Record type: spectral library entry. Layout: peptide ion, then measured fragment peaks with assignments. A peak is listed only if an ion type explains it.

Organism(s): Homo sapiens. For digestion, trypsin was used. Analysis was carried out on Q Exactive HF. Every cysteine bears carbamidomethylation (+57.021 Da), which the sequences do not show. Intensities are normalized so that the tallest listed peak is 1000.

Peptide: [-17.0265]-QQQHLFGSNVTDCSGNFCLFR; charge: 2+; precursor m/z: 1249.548
175.119=238 = y1
477.219=372 = a4
505.214=1000 = b4
590.306=284 = a5
595.299=104 = y4
618.299=743 = b5
742.368=86 = y5
765.364=381 = b6
822.383=96 = b7
1000.462=102 = y8
1023.456=115 = b9
1122.521=147 = b10
1160.494=399 = y9
1241.053=146 = precursor-NH3++
1275.516=151 = y10
1338.608=113 = b12
1376.568=282 = y11
1475.641=114 = y12
1589.668=130 = y13
1676.710=104 = y14
1733.733=416 = y15
1880.812=498 = y16
1993.883=183 = y17
P(correct): 99%